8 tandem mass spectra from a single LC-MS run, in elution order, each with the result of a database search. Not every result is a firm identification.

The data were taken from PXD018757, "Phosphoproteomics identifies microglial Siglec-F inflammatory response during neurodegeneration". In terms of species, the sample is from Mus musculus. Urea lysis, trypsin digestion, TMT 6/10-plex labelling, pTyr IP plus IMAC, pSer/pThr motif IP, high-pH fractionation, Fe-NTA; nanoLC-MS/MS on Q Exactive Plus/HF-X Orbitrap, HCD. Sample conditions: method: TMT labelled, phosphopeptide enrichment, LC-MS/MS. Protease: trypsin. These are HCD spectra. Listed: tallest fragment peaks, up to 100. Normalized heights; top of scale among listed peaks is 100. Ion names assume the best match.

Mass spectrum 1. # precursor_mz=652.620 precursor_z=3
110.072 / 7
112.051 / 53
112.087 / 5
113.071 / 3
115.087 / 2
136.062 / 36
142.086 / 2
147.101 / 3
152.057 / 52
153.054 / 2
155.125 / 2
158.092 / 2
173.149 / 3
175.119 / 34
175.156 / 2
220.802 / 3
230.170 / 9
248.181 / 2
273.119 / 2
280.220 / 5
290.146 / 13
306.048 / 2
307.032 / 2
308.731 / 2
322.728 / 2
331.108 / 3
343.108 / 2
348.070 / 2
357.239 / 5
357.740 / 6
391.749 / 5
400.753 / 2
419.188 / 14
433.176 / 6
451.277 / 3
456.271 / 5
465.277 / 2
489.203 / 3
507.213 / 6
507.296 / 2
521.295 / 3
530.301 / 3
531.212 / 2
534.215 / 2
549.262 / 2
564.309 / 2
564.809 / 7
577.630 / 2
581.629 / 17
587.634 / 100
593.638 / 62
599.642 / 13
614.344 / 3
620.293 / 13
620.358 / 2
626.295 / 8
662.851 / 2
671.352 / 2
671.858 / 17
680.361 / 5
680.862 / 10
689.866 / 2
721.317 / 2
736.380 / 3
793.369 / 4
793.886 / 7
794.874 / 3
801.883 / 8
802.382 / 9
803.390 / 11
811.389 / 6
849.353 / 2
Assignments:
175.12  y1 +R
290.15  y2 +D
419.19  y3 +E
534.22  y4 +D
322.73  b2^2 +(tmt)-K(tmt)G
158.09  y1-17
273.12  y2-17
357.24  b3-98^2
400.75  b4-98^2
465.28  b5-98^2
112.09  imm(R-17)
230.17  cleaved tag
Candidate: (tmt)-K(tmt)GS(ph)SEES(ph)VDEDR
Confidence in the match: fair
Close rivals: (tmt)-K(tmt)GSS(ph)EES(ph)VDEDR (speculative)
Same sequence; the site is what is uncertain.
Protein: Ankyrin-2 (Ank2, Q8C8R3)
Taxon: Mus musculus

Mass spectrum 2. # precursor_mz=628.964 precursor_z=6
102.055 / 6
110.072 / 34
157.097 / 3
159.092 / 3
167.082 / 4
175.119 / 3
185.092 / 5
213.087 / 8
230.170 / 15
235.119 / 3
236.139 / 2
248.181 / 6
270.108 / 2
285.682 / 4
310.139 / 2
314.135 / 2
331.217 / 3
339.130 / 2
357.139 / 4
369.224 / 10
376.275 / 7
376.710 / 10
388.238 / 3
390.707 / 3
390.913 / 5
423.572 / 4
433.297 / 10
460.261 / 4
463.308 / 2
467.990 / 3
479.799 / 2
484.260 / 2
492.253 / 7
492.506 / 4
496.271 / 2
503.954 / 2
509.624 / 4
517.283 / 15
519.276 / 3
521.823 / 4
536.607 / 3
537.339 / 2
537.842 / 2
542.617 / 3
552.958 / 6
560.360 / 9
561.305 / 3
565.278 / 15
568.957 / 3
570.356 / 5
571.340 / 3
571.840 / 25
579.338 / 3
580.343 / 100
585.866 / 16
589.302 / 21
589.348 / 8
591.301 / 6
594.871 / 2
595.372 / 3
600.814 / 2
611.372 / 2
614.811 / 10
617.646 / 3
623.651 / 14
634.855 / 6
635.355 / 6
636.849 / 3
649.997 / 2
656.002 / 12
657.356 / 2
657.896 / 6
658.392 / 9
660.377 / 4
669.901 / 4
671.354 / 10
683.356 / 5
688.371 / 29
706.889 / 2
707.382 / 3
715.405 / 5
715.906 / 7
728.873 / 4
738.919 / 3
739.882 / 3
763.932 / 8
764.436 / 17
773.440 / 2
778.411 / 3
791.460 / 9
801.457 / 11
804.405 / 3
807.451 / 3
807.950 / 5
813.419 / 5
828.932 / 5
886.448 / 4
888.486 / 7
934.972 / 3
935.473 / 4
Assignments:
376.28  y1 +K(tmt)
433.30  y2 +G
570.36  y3 +H
285.68  y3^2
521.82  y5^2 +K(tmt)D
579.34  y6^2 +D
636.85  y7^2 +D
331.22  b1 +(tmt)-T
388.24  b2 +G
517.28  b3 +E
728.87  y9-98^2
778.41  y10-98^2
828.93  y11-98^2
886.45  y12-98^2
934.97  y13-98^2
683.36  b5-98
565.28  b9-98^2
614.81  b10-98^2
671.35  b11-98^2
739.88  b12-98^2
804.41  b13-98^2
310.14  internal-PPD
314.14  internal-PDT
102.06  imm(E)
110.07  imm(H)
230.17  cleaved tag
935.47  y13-98^2 isotope
Candidate: (tmt)-TGEPS(ph)PPHDVLHEPPDTVS(ph)DDDK(tmt)DHGK(tmt)
Confidence in the match: good
Close rivals: (tmt)-TGEPS(ph)PPHDVLHEPPDT(ph)VSDDDK(tmt)DHGK(tmt) (speculative)
Same sequence; the site is what is uncertain.
Matched intensity: 26%
Protein: RalA-binding protein 1 (Ralbp1, Q62172)
Taxon: Mus musculus

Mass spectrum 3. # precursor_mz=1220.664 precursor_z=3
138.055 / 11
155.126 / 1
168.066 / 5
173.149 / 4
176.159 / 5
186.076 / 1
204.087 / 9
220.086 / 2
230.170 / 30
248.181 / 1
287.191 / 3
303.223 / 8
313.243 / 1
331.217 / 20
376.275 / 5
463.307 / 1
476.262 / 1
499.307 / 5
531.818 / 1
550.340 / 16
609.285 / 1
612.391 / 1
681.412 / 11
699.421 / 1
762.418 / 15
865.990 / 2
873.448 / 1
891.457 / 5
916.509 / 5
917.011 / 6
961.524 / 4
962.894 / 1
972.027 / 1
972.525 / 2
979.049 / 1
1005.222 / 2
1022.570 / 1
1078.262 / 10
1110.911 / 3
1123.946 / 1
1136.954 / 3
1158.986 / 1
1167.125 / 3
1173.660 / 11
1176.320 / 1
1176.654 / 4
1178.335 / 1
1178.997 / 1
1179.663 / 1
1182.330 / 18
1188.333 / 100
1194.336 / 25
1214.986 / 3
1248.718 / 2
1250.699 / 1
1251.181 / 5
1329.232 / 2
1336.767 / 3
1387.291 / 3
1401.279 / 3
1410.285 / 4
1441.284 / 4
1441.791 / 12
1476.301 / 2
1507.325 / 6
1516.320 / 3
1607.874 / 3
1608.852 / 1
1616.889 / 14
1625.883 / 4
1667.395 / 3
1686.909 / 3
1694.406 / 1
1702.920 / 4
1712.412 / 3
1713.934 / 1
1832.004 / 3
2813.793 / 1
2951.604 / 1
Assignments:
376.28  y1 +K(tmt)
463.31  y2 +S
550.34  y3 +S
762.42  y5 +PD
891.46  y6 +E
1248.72  y7 +K(tmt)
1832.00  y13
916.51  y13^2
1441.28  y22^2
331.22  b1 +(tmt)-T
499.31  b3 +PA
612.39  b4 +L
873.45  y6-18
972.03  y14-17^2
531.82  b8-98^2
865.99  b14-98^2
303.22  a1
1214.99  precursor-17^3
230.17  cleaved tag
917.01  y13^2 isotope
972.53  y14-17^2 isotope
1441.79  y22^2 isotope
Candidate: (tmt)-TPALS(ph)PQRPLTTQQPQSGTLK(tmt)EPDSSK(tmt)
Confidence in the match: good
Matched intensity: 31%
Protein: Synapsin-2 (Syn2, Q64332)
Taxon: Mus musculus

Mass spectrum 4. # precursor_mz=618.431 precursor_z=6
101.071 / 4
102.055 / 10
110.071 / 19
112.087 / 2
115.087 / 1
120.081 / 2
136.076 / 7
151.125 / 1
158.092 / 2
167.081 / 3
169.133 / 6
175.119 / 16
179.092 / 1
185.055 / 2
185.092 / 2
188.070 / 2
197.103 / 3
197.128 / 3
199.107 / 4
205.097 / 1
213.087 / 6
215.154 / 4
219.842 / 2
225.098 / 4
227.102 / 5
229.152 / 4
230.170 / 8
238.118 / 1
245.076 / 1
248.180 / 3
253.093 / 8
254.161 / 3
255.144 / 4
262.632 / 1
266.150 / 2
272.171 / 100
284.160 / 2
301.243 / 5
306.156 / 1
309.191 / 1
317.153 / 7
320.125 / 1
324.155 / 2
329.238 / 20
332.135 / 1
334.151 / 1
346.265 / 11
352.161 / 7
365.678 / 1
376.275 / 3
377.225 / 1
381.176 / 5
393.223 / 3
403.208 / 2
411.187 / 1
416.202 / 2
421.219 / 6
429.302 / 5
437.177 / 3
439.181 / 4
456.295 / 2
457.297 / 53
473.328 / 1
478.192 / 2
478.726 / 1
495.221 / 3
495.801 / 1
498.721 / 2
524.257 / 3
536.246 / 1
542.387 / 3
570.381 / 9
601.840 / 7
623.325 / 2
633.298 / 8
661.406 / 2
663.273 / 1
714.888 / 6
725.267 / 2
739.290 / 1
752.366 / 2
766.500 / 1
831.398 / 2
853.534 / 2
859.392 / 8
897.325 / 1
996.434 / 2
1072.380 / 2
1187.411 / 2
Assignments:
175.12  y1 +R
272.17  y2 +P
524.26  y4 +HD
262.63  y4^2
623.33  y5 +V
752.37  y6 +E
996.43  y8 +DE
498.72  y8^2
329.24  b1 +(tmt)-V
457.30  b2 +Q
570.38  b3 +I
766.50  b5 +PV
853.53  b6 +S
495.80  b7^2 +H
601.84  b9^2 +PD
714.89  b11^2 +PE
158.09  y1-17
254.16  y2-18
255.14  y2-17
301.24  a1
429.30  a2
542.39  a3
169.13  internal-PV-28
185.09  internal-PD-28
197.10  internal-SH-28
197.13  internal-PV
199.11  internal-PE-28
213.09  internal-PD
225.10  internal-SH
227.10  internal-PE
245.08  internal-ED
253.09  internal-HD
266.15  internal-PVS-18
284.16  internal-PVS
324.16  internal-PEP
352.16  internal-VHD
421.22  internal-PVSH
437.18  internal-SHPD
439.18  internal-PDPE
495.22  internal-EEVH
633.30  internal-PVSHPD
101.07  imm(Q)
102.06  imm(E)
110.07  imm(H)
112.09  imm(R-17)
136.08  imm(Y)
230.17  cleaved tag
Candidate: (tmt)-VQIPVSHPDPEPVS(ph)DNEDDSY(ph)DEEVHDPR
Confidence in the match: tentative
Close rivals: (tmt)-VQIPVSHPDPEPVSDNEDDS(ph)Y(ph)DEEVHDPR (speculative); (tmt)-VQIPVSHPDPEPVS(ph)DNEDDS(ph)YDEEVHDPR (speculative)
Same sequence; the site is what is uncertain.
Protein: Tight junction protein 1 (Tjp1, P39447)
Taxon: Mus musculus

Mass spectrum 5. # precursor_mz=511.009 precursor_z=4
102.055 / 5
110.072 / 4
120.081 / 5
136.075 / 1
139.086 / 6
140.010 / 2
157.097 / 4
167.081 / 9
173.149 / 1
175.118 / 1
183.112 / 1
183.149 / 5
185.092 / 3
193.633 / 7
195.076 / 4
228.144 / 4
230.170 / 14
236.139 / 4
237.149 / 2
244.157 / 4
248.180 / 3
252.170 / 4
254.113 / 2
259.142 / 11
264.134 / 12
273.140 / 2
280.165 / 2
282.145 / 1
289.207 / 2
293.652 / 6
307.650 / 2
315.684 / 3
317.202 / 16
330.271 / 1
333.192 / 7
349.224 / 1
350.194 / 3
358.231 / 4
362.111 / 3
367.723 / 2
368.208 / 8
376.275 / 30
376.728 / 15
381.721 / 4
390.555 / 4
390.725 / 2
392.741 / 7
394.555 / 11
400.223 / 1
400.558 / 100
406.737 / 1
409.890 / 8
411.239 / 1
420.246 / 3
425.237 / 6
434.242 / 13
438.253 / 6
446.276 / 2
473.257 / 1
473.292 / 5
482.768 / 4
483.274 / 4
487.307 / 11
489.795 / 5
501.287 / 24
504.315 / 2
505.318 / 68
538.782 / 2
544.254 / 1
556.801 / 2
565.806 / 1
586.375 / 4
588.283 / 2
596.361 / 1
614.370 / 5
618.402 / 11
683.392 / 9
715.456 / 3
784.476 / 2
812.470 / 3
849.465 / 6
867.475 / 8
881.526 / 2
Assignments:
376.28  y1 +K(tmt)
505.32  y2 +E
618.40  y3 +I
715.46  y4 +P
358.23  y4^2
538.78  y7^2 +PPS(ph)
317.20  b1 +(tmt)-S
501.29  b3 +PS
614.37  b4 +L
487.31  y2-18
244.16  y2-18^2
349.22  y4-18^2
784.48  y5-98
392.74  y5-98^2
881.53  y6-98
489.80  y7-98^2
483.27  b3-18
596.36  b4-18
683.39  b5-98
867.48  b7-98
289.21  a1
473.29  a3
586.38  a4
264.13  internal-PSP-18
282.15  internal-PSP
362.11  internal-PPS(ph)
102.06  imm(E)
230.17  cleaved tag
Candidate: (tmt)-SPSLS(ph)PSPPS(ph)PIEK(tmt)
Confidence in the match: good
Close rivals: (tmt)-SPSLSPS(ph)PPS(ph)PIEK(tmt) (speculative)
Same sequence; the site is what is uncertain.
Matched intensity: 45%
Protein: Microtubule-associated protein 1B (Map1b, P14873)
Taxon: Mus musculus

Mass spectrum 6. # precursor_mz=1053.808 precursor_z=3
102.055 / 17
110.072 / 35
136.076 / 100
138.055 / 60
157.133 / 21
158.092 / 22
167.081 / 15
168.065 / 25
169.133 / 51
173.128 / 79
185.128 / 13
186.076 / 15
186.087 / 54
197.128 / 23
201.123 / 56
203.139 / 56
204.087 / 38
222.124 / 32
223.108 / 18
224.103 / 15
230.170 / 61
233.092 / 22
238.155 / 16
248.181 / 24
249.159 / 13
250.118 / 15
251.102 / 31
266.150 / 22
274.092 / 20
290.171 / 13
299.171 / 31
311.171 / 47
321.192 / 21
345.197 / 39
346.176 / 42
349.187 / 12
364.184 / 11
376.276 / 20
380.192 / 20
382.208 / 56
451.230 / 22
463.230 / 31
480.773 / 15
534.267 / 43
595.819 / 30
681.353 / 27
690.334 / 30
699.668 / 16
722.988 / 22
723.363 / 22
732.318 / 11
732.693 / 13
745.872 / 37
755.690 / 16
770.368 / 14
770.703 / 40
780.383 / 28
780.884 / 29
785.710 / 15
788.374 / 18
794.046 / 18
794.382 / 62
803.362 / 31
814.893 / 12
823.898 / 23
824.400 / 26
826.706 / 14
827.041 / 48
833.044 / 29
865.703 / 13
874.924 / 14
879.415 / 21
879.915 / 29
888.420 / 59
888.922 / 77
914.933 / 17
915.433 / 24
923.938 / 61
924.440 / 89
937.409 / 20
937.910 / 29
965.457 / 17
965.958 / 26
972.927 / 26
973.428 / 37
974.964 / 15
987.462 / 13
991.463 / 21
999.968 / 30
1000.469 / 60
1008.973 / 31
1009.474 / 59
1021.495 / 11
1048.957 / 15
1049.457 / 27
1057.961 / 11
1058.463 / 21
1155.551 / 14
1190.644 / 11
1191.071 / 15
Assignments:
203.14  y2 +LA
290.17  y3 +S
345.20  b1 +(tmt)-D
480.77  b4^2 +K(tmt)EE
595.82  b6^2 +TE
681.35  b8^2 +GN
745.87  b9^2 +E
937.41  b12^2 +S(ph)SE
972.93  b13^2 +A
185.13  y2-18
780.38  b10-98^2
823.90  b11-98^2
888.42  b12-98^2
923.94  b13-98^2
1057.96  b15-98^2
102.06  imm(E)
136.08  imm(Y)
230.17  cleaved tag
780.88  b10-98^2 isotope
824.40  b11-98^2 isotope
888.92  b12-98^2 isotope
924.44  b13-98^2 isotope
937.91  b12^2 isotope
973.43  b13^2 isotope
1058.46  b15-98^2 isotope
Candidate: (tmt)-DK(tmt)EETEGNES(ph)SEATS(ph)PVNAIYSLA
Confidence in the match: fair
Close rivals: (tmt)-DK(tmt)EETEGNESS(ph)EATS(ph)PVNAIYSLA (speculative); (tmt)-DK(tmt)EETEGNES(ph)SEAT(ph)SPVNAIYSLA (speculative); (tmt)-DK(tmt)EETEGNES(ph)SEATSPVNAIY(ph)SLA (speculative)
Same sequence; the site is what is uncertain.
Protein: Neurofascin (Nfasc, Q810U3)
Taxon: Mus musculus

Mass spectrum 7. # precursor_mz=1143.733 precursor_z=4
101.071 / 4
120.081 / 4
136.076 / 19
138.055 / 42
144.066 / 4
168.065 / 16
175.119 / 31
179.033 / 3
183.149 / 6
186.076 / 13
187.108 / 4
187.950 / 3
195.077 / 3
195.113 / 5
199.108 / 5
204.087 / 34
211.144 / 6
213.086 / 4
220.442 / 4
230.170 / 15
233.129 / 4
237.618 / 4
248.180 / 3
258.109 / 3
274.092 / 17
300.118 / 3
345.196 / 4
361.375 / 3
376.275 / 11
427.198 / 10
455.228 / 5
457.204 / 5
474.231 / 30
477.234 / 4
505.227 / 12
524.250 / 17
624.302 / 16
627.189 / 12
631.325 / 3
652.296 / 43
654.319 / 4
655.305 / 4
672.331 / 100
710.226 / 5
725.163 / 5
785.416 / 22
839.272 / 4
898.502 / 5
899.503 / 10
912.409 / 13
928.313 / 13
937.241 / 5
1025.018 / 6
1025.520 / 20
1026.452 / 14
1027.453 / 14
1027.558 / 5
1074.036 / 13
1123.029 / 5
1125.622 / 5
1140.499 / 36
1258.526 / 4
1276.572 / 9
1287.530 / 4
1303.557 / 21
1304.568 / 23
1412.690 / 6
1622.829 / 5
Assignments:
175.12  y1 +R
474.23  y4 +PSD
237.62  y4^2
672.33  y6 +PT
785.42  y7 +L
898.50  y8 +L
1125.62  y10 +VQ
1412.69  y13 +GDD
1622.83  y15 +PI
345.20  b1 +(tmt)-D
505.23  b2 +C(cam)
652.30  b3 +F
912.41  b5 +PY
1026.45  b6 +N
1140.50  b7 +N
1303.56  b8 +Y
457.20  y4-17
654.32  y6-18
655.31  y6-17
1025.02  y19-98^2
477.23  a2
624.30  a3
183.15  internal-PI-28
195.11  internal-PP
199.11  internal-PT
211.14  internal-PI
213.09  internal-PD
300.12  internal-PSD
455.23  internal-PPPY
725.16  internal-PDS(ph)DDD
101.07  imm(Q)
120.08  imm(F)
136.08  imm(Y)
230.17  cleaved tag
1027.45  b6 isotope
1304.57  b8 isotope
Candidate: (tmt)-DC(cam)FPYNNYPDS(ph)DDDTEAPPPYS(ph)PIGDDVQLLPTPSDR
Confidence in the match: tentative
Close rivals: (tmt)-DC(cam)FPYNNYPDSDDDT(ph)EAPPPYS(ph)PIGDDVQLLPTPSDR (speculative); (tmt)-DC(cam)FPYNNYPDSDDDTEAPPPY(ph)S(ph)PIGDDVQLLPTPSDR (speculative)
Same sequence; the site is what is uncertain.
Protein: Rho GTPase-activating protein 5 (Arhgap5, P97393)
Taxon: Mus musculus

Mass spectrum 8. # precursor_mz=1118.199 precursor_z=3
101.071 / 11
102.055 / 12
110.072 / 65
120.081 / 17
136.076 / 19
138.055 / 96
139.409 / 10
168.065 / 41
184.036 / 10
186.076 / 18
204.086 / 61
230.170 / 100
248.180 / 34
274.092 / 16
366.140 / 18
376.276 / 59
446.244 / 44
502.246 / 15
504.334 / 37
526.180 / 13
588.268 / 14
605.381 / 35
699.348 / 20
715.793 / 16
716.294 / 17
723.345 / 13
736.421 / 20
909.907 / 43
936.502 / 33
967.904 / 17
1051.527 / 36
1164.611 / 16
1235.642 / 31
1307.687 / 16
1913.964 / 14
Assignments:
376.28  y1 +K(tmt)
504.33  y2 +Q
605.38  y3 +T
736.42  y4 +M
936.50  y6 +AE
1051.53  y7 +D
1164.61  y8 +L
1235.64  y9 +A
446.24  b2 +(tmt)-SE
699.35  b5-98
715.79  b12-18^2
101.07  imm(Q)
102.06  imm(E)
110.07  imm(H)
230.17  cleaved tag
716.29  b12-18^2 isotope
Candidate: (tmt)-SEPSS(ph)PDHGSSAIEQDLAALDAEMTQK(tmt)
Confidence in the match: fair
Close rivals: (tmt)-SEPS(ph)SPDHGSSAIEQDLAALDAEMTQK(tmt) (speculative)
Same sequence; the site is what is uncertain.